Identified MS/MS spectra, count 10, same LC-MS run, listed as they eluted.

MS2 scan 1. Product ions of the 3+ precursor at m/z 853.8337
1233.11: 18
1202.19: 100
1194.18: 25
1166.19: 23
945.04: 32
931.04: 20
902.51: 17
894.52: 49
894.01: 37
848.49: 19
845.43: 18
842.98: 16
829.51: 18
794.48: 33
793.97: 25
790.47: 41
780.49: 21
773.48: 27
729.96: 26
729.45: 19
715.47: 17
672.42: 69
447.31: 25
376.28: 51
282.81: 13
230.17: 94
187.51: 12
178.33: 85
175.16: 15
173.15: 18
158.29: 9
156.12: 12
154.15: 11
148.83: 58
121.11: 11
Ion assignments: y1 +K[TMT6plex] 376.28; y2 +A 447.31; y4 +PQ 672.42; y5 +T 773.48; y6 +E 902.51; b2 +[TMT6plex]-K[TMT6plex]Q 715.47; b7(2+) 729.45; b8(2+) +E 793.97; b9(2+) +A 829.51; b10(2+) +E 894.01; tag ion 230.17; b10(2+)+i 894.52
Peptide candidates:
1) [TMT6plex]-K[TMT6plex]QNEAAK[TMT6plex]EAETPQAK[TMT6plex], 99%
Calculated monoisotopic mass: 2558.4839 Da | Explained intensity: 41% | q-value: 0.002 | Protein's organism: Homo sapiens

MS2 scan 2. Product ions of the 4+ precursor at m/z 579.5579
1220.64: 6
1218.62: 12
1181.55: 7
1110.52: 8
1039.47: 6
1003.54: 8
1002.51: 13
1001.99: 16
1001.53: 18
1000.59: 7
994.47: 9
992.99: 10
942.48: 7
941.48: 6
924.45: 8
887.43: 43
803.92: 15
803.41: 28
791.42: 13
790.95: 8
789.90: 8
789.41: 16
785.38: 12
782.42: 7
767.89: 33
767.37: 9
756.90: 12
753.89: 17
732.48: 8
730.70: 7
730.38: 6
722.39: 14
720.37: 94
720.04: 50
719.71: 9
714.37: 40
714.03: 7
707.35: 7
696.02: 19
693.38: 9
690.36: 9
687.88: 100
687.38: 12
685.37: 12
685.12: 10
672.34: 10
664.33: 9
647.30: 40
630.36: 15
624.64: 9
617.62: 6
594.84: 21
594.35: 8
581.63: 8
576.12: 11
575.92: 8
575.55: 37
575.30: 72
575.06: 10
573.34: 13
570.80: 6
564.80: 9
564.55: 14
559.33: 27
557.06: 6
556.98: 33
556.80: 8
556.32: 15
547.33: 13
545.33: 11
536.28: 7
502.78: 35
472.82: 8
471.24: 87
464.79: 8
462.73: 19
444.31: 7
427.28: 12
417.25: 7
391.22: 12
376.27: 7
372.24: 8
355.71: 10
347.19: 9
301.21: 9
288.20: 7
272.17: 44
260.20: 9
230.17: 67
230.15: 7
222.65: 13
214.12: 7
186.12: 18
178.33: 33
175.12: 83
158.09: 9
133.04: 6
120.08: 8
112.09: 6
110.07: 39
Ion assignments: y1 +R 175.12; y3 +LR 444.31; y3(2+) 222.65; y4 +E 573.34; y5(2+) +H 355.71; y6(2+) +A 391.22; y7 +C[Carbamidomethyl] 941.48; y7(2+) 471.24; y12(3+) 556.98; y15(3+) +AC[Carbamidomethyl]D 672.34; b1 +[TMT6plex]-A 301.21; b2 +A 372.24; b4 +C[Carbamidomethyl]D 647.30; b5(2+) +K[TMT6plex] 502.78; b6(2+) +L 559.33; b7(2+) +A 594.84; b8(2+) +A 630.36; b9(2+) +D 687.88; b10(2+) +C[Carbamidomethyl] 767.89; b11(2+) +A 803.41; b12(3+) +H 581.63; b13(3+) +E 624.64; b14(2+) +L 992.99; b15(3+) +R 714.37; y1-17 158.09; y3-17 427.28; y4-17 556.32; y5-17 693.38; y5-17(2+) 347.19; y7-17 924.45; y7-17(2+) 462.73; y8-17 1039.47; y9-17 1110.52; y10-17 1181.55; prec-18(4+) 575.06; prec-17(4+) 575.30; imm. H 110.07; imm. R-17 112.09; imm. C(cam) 133.04; tag ion 230.17; prec-17(4+)+i 575.55
Peptide candidates:
1) [TMT6plex]-AAC[Carbamidomethyl]DK[TMT6plex]LAADC[Carbamidomethyl]AHELRR, 99%
Calculated monoisotopic mass: 2314.2040 Da | Explained intensity: 55% | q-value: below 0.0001 | Protein's organism: Homo sapiens

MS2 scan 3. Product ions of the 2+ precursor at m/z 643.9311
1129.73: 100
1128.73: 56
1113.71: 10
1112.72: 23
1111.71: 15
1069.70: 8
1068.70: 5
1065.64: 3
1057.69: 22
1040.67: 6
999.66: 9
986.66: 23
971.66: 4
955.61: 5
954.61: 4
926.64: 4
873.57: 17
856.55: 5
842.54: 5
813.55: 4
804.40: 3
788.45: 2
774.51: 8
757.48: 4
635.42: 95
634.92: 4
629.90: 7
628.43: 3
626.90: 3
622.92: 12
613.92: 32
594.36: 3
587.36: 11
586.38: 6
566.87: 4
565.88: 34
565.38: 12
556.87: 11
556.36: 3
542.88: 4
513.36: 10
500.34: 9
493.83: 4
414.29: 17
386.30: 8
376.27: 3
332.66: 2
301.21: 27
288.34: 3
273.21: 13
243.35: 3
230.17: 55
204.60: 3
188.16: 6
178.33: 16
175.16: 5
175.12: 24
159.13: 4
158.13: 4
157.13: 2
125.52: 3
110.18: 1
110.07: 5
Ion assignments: y1 +R 175.12; y4 +EK[TMT6plex]L 774.51; y5 +V 873.57; y6 +I 986.66; y6(2+) 493.83; b1 +[TMT6plex]-A 301.21; b2 +I 414.29; b3 +V 513.36; b5 +EK[TMT6plex] 999.66; b5(2+) 500.34; b6(2+) +L 556.87; y3-17 628.43; y4-17 757.48; y5-17 856.55; a1 273.21; a2 386.30; a5 971.66; prec-18(2+) 634.92; prec-17(2+) 635.42; tag ion 230.17
Peptide candidates:
1) [TMT6plex]-AIVEK[TMT6plex]LR, 90%
Calculated monoisotopic mass: 1285.8488 Da | Explained intensity: 43% | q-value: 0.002 | Protein's organism: Homo sapiens

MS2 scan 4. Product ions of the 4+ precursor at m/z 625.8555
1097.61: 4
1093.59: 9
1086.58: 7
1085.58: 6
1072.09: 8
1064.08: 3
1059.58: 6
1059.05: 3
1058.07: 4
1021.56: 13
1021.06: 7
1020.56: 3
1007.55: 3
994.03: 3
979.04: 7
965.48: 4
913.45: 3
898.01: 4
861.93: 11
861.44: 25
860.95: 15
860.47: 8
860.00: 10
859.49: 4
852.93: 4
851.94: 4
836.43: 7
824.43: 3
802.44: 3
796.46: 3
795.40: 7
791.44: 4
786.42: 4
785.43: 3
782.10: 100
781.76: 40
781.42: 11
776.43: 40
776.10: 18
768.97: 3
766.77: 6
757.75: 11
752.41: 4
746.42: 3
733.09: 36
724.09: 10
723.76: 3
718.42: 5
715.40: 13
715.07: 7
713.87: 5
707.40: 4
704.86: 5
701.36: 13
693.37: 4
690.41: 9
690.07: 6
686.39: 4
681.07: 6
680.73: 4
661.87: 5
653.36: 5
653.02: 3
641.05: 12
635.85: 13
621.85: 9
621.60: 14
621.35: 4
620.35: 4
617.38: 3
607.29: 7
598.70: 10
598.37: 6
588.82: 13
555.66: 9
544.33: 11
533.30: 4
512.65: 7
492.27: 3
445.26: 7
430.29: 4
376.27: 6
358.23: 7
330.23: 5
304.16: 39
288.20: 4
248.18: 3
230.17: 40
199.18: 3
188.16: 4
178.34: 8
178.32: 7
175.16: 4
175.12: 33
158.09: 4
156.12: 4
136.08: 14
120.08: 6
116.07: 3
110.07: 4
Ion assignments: y1 +R 175.12; y2 +E 304.16; y6(2+) 533.30; y8(3+) +K[TMT6plex]L 512.65; y9(3+) +E 555.66; y11(2+) +YE 979.04; y11(3+) 653.02; y13(2+) +SV 1072.09; y13(3+) 715.07; b1 +[TMT6plex]-Q 358.23; b2 +S 445.26; b3 +V 544.33; b4 +Y 707.40; b5 +E 836.43; b6 +E 965.48; b7(2+) +K[TMT6plex] 661.87; b8(2+) +L 718.42; b9(3+) +K[TMT6plex] 598.37; b10(3+) +Q 641.05; b11(3+) +F 690.07; b12(3+) +E 733.09; b13(3+) +E 776.10; y1-17 158.09; b7-17(2+) 653.36; a1 330.23; prec-18(4+) 621.35; prec-17(4+) 621.60; imm. F 120.08; imm. Y 136.08; tag ion 230.17; prec-17(4+)+i 621.85; b11(3+)+i 690.41; y13(3+)+i 715.40; b13(3+)+i 776.43
Peptide candidates:
1) [TMT6plex]-QSVYEEK[TMT6plex]LK[TMT6plex]QFEER, 99%
Calculated monoisotopic mass: 2499.3942 Da | Explained intensity: 44% | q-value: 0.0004 | Protein's organism: Homo sapiens

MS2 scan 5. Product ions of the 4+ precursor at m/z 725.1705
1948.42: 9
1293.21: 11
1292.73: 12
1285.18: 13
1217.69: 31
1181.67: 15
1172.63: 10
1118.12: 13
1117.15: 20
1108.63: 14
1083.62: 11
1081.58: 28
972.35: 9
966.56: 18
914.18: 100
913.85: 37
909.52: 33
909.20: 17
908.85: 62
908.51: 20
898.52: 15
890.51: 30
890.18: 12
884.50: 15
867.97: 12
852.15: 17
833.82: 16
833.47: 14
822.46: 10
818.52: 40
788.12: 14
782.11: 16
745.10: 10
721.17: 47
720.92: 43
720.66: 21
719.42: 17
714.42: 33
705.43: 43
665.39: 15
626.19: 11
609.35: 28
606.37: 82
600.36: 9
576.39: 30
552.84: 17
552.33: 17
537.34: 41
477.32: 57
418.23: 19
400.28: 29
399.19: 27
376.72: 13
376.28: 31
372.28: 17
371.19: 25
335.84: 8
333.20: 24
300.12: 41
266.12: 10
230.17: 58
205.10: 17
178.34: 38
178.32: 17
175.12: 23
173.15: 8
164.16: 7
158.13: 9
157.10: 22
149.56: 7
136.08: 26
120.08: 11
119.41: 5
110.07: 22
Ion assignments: y1 +R 175.12; y7(2+) 552.33; y11(3+) 606.37; y15(2+) 1117.15; y15(3+) 745.10; y17(3+) +HQ 833.47; b2 +[TMT6plex]-GI 400.28; b3 +H 537.34; b4 +Q 665.39; b4(2+) 333.20; b5(2+) +S 376.72; b7 +TI 966.56; b8 +D 1081.58; y15-17(2+) 1108.63; b6-18(2+) 418.23; a2 372.28; prec-18(4+) 720.66; prec-17(4+) 720.92; imm. H 110.07; tag ion 230.17; y7(2+)+i 552.84; prec-17(4+)+i 721.17
Peptide candidates:
1) [TMT6plex]-GIHQSTIDLK[TMT6plex]NELK[TMT6plex]QC[Carbamidomethyl]IGR, 90%
Calculated monoisotopic mass: 2896.6525 Da | Explained intensity: 34% | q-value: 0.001 | Protein's organism: Homo sapiens

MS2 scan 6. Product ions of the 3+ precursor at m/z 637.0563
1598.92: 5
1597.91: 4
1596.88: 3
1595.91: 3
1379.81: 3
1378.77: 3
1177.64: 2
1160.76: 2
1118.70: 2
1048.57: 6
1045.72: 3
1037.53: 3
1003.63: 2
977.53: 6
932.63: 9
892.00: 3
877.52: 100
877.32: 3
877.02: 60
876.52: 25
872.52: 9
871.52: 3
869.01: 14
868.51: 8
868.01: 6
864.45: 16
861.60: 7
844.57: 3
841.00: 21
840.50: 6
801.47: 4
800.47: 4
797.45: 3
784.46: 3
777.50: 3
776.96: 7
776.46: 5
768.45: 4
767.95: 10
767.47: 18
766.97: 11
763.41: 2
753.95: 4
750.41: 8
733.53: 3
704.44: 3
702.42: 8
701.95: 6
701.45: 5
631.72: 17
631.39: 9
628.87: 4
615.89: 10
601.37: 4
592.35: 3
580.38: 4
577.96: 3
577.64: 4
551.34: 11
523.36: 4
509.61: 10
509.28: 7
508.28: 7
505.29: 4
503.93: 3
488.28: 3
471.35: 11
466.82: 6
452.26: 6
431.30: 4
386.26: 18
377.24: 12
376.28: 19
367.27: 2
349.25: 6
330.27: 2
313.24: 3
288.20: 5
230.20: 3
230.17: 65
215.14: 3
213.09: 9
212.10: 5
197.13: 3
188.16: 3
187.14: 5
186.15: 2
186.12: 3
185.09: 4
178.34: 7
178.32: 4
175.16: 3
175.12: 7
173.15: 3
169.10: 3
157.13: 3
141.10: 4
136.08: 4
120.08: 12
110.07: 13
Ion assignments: y1 +K[TMT6plex] 376.28; y2 +K[TMT6plex] 733.53; y2(2+) 367.27; y3 +Q 861.60; y3(2+) 431.30; y4 +A 932.63; y4(2+) 466.82; y5 +L 1045.72; y5(2+) 523.36; y6(2+) +N 580.38; y8(2+) +EL 701.45; y9(2+) +M 766.97; b1 +[TMT6plex]-F 377.24; b2 +M 508.28; b4 +EL 750.41; b5 +N 864.45; b6 +L 977.53; b7 +A 1048.57; y3-17 844.57; a1 349.25; prec-17(3+) 631.39; imm. F 120.08; tag ion 230.17; prec-17(3+)+i 631.72; y9(2+)+i 767.47
Peptide candidates:
1) [TMT6plex]-FMELNLAQK[TMT6plex]K[TMT6plex], 99%
Calculated monoisotopic mass: 1908.1475 Da | Explained intensity: 32% | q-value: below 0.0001 | Protein's organism: Homo sapiens

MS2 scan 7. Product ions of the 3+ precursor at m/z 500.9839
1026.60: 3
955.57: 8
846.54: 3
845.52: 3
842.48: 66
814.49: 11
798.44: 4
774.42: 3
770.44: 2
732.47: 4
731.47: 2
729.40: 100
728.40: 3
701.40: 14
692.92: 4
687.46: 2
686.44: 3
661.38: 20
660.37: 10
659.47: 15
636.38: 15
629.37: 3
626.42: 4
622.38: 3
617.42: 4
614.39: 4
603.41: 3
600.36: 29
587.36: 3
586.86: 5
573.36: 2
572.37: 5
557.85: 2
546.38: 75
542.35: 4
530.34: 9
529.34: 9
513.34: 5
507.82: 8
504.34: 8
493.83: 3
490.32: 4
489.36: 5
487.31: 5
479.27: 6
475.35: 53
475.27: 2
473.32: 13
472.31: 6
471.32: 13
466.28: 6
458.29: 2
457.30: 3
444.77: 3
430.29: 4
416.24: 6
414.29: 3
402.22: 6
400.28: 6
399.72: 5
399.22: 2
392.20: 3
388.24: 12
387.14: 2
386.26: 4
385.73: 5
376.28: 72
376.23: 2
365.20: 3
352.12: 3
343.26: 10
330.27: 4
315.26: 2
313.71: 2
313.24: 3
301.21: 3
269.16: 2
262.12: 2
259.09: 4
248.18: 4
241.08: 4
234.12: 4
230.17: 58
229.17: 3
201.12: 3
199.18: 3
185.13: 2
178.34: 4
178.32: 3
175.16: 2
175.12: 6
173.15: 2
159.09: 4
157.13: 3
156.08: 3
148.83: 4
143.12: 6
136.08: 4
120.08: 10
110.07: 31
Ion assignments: y1 +K[TMT6plex] 376.28; y2 +V 475.35; y3 +A 546.38; y4 +I 659.47; b1 +[TMT6plex]-L 343.26; b2 +Q 471.32; b3 +E 600.36; b4 +E 729.40; b5 +L 842.48; b6 +I 955.57; b7 +A 1026.60; a1 315.26; a4 701.40; a5 814.49; int. IA-28 157.13; int. IA 185.13; int. EE-18 241.08; int. EE 259.09; tag ion 230.17
Peptide candidates:
1) [TMT6plex]-LQEELIAVK[TMT6plex], 99%
Calculated monoisotopic mass: 1499.9329 Da | Explained intensity: 58% | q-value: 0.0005 | Protein's organism: Homo sapiens

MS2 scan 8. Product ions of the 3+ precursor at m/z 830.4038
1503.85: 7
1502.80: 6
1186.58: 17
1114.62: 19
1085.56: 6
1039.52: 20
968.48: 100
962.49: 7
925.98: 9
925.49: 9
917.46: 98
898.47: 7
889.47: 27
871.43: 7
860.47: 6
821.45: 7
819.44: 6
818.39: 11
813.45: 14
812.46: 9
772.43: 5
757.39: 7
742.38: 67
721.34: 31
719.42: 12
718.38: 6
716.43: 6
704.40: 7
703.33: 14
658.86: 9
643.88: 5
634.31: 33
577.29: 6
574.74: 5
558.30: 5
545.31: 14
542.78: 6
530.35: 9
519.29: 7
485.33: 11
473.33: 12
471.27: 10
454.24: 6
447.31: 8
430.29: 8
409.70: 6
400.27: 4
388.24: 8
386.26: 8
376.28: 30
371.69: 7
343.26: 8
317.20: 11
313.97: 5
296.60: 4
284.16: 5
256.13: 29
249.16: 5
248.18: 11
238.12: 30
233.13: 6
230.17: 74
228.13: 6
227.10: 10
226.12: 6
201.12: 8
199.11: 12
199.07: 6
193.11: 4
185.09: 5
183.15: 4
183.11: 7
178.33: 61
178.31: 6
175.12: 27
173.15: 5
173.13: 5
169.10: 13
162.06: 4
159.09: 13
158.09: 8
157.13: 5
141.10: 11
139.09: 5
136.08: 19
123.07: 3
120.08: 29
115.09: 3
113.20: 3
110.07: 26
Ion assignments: y1 +R 175.12; y5 471.27; y6 +S 558.30; y8 +PS 742.38; y8(2+) 371.69; y9 +E 871.43; y10 +P 968.48; y11 +A 1039.52; y12 +F 1186.58; b1 +[TMT6plex]-S 317.20; b2 +A 388.24; b3 +M 519.29; b4 +D 634.31; b5 +S 721.34; b6 +P 818.39; b7 +V 917.46; b9 +PA 1085.56; y1-17 158.09; y5-17 454.24; b5-18 703.33; a7 889.47; int. PA-28 141.10; int. PA 169.10; int. SP 185.09; int. PE-28 199.11; int. PGA 226.12; int. PE 227.10; int. PAS-18 238.12; int. PAS 256.13; int. SPV 284.16; imm. F 120.08; tag ion 230.17
Peptide candidates:
1) [TMT6plex]-SAMDSPVPASMFAPEPSSPGAAR, 99%
Calculated monoisotopic mass: 2488.1929 Da | Explained intensity: 59% | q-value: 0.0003 | Protein's organism: Homo sapiens

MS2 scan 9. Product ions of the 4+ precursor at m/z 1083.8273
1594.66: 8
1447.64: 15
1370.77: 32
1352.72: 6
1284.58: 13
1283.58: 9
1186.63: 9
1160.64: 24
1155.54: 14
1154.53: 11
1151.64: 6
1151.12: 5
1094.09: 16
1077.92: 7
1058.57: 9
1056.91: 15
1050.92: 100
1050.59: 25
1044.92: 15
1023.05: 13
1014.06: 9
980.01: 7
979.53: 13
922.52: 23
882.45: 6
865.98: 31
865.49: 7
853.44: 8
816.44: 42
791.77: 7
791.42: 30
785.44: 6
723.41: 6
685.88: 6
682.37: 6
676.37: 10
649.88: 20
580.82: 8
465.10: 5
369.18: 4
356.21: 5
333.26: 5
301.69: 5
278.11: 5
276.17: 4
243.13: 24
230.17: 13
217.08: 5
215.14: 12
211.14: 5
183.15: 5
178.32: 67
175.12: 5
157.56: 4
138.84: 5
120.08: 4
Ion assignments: y8 1160.64; y8(2+) 580.82; y10 +PL 1370.77; y10(2+) 685.88; b10(2+) 649.88; b11(2+) +F 723.41; b13(2+) +GE 816.44; b14(2+) +V 865.98; b15(2+) +L 922.52; b16(2+) +N 979.53; b17(2+) +S 1023.05; b18(2+) +A 1058.57; b19(2+) +A 1094.09; b20(2+) +N 1151.12; b21(2+) +A 1186.63; b17-18(2+) 1014.06; imm. F 120.08; tag ion 230.17
Peptide candidates:
1) [TMT6plex]-VGGTK[TMT6plex]PAGGDFGEVLNSAANASATTTEPLPEK[TMT6plex]TQESL, 90%
Calculated monoisotopic mass: 4331.2741 Da | Explained intensity: 36% | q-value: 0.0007 | Protein's organism: Homo sapiens

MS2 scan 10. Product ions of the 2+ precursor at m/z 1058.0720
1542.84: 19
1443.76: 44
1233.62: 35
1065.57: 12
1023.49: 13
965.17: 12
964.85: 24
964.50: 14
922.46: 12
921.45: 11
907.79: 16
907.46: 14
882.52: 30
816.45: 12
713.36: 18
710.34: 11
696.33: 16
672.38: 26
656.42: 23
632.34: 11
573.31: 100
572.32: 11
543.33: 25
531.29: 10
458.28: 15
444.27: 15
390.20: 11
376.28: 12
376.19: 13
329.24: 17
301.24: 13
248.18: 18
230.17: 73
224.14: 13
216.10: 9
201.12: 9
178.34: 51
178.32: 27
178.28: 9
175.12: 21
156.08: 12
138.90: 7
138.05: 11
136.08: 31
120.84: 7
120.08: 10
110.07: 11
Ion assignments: y1 +R 175.12; y3 +SQ 390.20; y6 +PPE 713.36; y8 +YF 1023.49; y10 +PI 1233.62; y12 +PI 1443.76; y13 +V 1542.84; b1 +[TMT6plex]-V 329.24; b2 +E 458.28; b3 +D 573.31; b4 +V 672.38; b6 +PI 882.52; y6-17 696.33; a1 301.24; int. SQ 216.10; imm. F 120.08; imm. Y 136.08; tag ion 230.17
Peptide candidates:
1) [TMT6plex]-VEDVPIPIYFPPESQR, 99%
Calculated monoisotopic mass: 2114.1251 Da | Explained intensity: 53% | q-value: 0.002 | Protein's organism: Homo sapiens

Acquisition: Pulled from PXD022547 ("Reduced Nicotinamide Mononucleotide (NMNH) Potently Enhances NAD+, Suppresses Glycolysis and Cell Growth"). Sample organism: Homo sapiens. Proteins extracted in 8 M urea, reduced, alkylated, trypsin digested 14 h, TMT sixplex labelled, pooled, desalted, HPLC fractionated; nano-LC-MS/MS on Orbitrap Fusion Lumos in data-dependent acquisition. Sample conditions: material: cultured cells. Protease: trypsin. Spectra were recorded on Orbitrap Fusion Lumos using HCD fragmentation.